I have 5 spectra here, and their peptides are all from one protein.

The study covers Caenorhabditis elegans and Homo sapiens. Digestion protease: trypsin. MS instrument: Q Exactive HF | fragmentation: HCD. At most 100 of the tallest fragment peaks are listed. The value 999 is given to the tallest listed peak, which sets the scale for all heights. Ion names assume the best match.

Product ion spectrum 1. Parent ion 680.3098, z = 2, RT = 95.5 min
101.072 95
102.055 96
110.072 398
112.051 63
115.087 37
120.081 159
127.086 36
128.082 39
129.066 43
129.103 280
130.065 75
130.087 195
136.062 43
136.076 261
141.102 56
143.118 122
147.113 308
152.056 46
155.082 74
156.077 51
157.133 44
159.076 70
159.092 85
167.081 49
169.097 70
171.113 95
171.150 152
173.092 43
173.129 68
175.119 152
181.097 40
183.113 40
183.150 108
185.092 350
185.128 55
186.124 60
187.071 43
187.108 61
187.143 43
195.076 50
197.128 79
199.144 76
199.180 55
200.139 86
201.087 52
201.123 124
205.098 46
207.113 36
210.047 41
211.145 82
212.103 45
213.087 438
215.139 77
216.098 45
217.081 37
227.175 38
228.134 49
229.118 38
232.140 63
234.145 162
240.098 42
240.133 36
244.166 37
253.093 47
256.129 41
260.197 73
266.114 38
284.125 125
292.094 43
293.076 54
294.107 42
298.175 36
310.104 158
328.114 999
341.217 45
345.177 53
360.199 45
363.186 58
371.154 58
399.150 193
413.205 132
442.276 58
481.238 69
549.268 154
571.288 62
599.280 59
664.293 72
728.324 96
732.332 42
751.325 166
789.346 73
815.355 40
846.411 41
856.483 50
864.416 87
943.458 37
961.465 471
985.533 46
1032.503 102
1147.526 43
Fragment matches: 147.113 is y1 +K, 234.145 is y2 +S, 363.186 is y3 +E, 549.268 is y4 +W, 664.293 is y5 +D, 751.325 is y6 +S, 864.416 is y7 +L, 961.465 is y8 +P, 481.238 is y8²⁺, 1032.503 is y9 +A, 1147.526 is y10 +D, 213.087 is b2 +DP, 328.114 is b3 +D, 399.150 is b4 +A, 129.103 is y1-H2O, 130.087 is y1-NH3, 345.177 is y3-H2O, 846.411 is y7-H2O, 943.458 is y8-H2O, 195.076 is b2-H2O, 310.104 is b3-H2O, 185.092 is a2, 371.154 is a4, 141.102 is int AP-CO, 159.076 is int DA-CO, 169.097 is int AP, 173.129 is int LS-CO, 183.113 is int LS-H2O, 183.150 is int PL-CO, 187.071 is int DA, 201.123 is int LS, 211.145 is int PL, 217.081 is int ES, 284.125 is int PDA, 298.175 is int PLS, 413.205 is int PLSD, 599.280 is int PLSDW, 728.324 is int PLSDWE, 102.055 is immonium E, 159.092 is immonium W
Match: DPDAPLSDWESK (99%)

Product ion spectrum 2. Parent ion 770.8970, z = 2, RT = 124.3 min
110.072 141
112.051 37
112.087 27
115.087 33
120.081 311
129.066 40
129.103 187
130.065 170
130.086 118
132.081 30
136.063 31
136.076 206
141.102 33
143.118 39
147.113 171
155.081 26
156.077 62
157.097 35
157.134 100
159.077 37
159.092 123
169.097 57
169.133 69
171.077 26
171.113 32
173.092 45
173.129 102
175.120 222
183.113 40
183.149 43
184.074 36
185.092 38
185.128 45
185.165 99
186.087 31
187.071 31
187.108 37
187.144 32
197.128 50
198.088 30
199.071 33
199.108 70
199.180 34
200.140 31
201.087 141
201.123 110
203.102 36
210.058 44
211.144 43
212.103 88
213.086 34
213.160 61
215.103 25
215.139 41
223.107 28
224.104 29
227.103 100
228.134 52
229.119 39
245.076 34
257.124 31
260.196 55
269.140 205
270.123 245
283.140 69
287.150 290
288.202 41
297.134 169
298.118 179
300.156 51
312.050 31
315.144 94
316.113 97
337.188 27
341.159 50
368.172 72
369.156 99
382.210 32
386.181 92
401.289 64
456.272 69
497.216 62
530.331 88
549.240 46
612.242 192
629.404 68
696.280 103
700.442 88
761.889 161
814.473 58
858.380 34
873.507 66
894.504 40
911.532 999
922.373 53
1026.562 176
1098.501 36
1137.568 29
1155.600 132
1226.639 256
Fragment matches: 175.120 is y1 +R, 288.202 is y2 +L, 401.289 is y3 +L, 530.331 is y4 +E, 629.404 is y5 +V, 700.442 is y6 +A, 814.473 is y7 +N, 911.532 is y8 +P, 456.272 is y8²⁺, 1026.562 is y9 +D, 1155.600 is y10 +E, 1226.639 is y11 +A, 315.144 is b2 +QW, 386.181 is b3 +A, 894.504 is y8-NH3, 1137.568 is y10-H2O, 297.134 is b2-H2O, 298.118 is b2-NH3, 368.172 is b3-H2O, 369.156 is b3-NH3, 497.216 is b4-H2O, 612.242 is b5-H2O, 287.150 is a2, 761.889 is p-H2O²⁺, 143.118 is int AV-CO, 171.113 is int AV, 173.092 is int AE-CO, 185.092 is int DP-CO, 186.087 is int NA, 201.087 is int AE, 201.123 is int VE-CO, 212.103 is int PN, 213.086 is int DP, 229.119 is int VE, 245.076 is int ED, 283.140 is int PNA, 300.156 is int AVE, 316.113 is int AED, 382.210 is int PNAV, 112.087 is immonium R-NH3, 159.092 is immonium W
Match: QWAEDPNAVELLR (99%)

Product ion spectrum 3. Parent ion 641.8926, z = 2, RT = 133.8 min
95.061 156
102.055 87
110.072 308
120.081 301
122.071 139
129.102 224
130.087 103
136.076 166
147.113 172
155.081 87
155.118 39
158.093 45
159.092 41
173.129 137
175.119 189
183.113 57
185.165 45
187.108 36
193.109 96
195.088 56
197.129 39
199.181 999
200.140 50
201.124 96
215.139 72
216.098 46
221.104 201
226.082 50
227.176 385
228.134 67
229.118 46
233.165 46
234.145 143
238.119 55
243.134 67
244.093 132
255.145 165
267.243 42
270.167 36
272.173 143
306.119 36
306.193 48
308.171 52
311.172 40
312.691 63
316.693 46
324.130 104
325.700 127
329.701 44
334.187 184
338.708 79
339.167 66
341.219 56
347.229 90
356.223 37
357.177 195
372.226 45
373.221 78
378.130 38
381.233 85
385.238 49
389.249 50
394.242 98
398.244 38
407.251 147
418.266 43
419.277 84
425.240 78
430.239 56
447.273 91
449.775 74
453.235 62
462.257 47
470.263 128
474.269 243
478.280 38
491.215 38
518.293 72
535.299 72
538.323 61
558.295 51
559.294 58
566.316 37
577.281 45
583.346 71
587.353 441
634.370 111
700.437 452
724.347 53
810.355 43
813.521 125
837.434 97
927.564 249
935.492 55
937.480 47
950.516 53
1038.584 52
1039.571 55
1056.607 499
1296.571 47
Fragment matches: 175.119 is y1 +R, 272.173 is y2 +P, 373.221 is y3 +T, 474.269 is y4 +T, 587.353 is y5 +L, 700.437 is y6 +L, 813.521 is y7 +L, 927.564 is y8 +N, 1056.607 is y9 +E, 227.176 is b2 +LI, 356.223 is b3 +E, 470.263 is b4 +N, 583.346 is b5 +L, 158.093 is y1-NH3, 255.145 is y2-NH3, 453.235 is b4-NH3, 566.316 is b5-NH3, 199.181 is a2, 197.129 is int LT-H2O, 200.140 is int NL-CO, 215.139 is int LT, 216.098 is int EN-CO, 226.082 is int EN-H2O, 228.134 is int NL, 243.134 is int IE, 244.093 is int EN, 339.167 is int IEN-H2O, 341.219 is int NLL, 357.177 is int IEN, 102.055 is immonium E
Match: LIENLLLTTPR (99%)

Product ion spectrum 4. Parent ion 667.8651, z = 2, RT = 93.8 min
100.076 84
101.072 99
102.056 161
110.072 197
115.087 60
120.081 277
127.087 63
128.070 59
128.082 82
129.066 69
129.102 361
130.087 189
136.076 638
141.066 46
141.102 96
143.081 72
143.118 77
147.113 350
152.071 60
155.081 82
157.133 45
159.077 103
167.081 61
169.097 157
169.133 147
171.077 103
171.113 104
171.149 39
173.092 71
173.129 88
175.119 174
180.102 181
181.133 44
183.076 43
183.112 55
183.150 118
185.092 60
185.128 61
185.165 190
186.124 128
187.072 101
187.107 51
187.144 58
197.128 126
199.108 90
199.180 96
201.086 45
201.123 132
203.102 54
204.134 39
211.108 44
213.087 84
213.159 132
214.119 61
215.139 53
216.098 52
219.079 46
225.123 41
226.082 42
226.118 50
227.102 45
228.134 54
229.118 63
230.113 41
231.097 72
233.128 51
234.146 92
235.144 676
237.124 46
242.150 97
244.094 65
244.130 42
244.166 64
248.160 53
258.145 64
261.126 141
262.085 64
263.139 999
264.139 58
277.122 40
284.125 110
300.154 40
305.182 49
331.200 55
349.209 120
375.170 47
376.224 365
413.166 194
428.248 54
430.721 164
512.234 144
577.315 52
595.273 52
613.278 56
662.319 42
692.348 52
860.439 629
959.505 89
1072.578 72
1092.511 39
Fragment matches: 147.113 is y1 +K, 248.160 is y2 +T, 349.209 is y3 +T, 577.315 is y5 +EV, 692.348 is y6 +D, 860.439 is y8 +PA, 430.721 is y8²⁺, 959.505 is y9 +V, 1072.578 is y10 +L, 263.139 is b2 +YV, 376.224 is b3 +L, 129.102 is y1-H2O, 130.087 is y1-NH3, 331.200 is y3-H2O, 235.144 is a2, 284.125 is int PAD, 413.166 is int PADE, 512.234 is int PADEV, 102.056 is immonium E, 136.076 is immonium Y
Match: YVLVPADEVTTK (99%)

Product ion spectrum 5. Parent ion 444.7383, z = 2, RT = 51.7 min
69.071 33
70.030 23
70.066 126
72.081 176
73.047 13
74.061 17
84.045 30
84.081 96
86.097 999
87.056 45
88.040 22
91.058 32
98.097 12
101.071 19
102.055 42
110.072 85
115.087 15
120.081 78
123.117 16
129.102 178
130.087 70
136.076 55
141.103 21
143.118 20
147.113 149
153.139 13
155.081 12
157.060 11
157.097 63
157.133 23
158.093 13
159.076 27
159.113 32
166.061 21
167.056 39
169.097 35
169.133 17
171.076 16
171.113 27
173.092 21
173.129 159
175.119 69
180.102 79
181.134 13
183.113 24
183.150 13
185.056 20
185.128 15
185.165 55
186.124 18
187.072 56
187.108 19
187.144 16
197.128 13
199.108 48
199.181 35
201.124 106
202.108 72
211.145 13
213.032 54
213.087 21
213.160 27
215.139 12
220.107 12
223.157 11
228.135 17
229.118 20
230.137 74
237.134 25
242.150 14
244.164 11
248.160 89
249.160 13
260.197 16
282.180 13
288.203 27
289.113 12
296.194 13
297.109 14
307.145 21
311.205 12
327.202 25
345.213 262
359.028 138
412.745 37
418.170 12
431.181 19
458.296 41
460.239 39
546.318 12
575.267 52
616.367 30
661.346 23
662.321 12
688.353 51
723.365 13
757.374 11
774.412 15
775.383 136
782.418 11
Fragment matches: 147.113 is y1 +K, 248.160 is y2 +T, 345.213 is y3 +P, 460.239 is y4 +D, 575.267 is y5 +D, 688.353 is y6 +I, 775.383 is y7 +S, 201.124 is b2 +IS, 129.102 is y1-H2O, 130.087 is y1-NH3, 327.202 is y3-H2O, 757.374 is y7-H2O, 183.113 is b2-H2O, 296.194 is b3-H2O, 173.129 is a2, 171.113 is int PT-CO, 199.108 is int PT, 213.087 is int DP, 229.118 is int ID, 70.066 is immonium P, 74.061 is immonium T, 84.081 is immonium K-NH3, 86.097 is immonium L/I, 88.040 is immonium D
Match: ISIDDPTK (99%)

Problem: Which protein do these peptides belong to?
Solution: Mesocentin (dig-1, Q09165, Caenorhabditis elegans).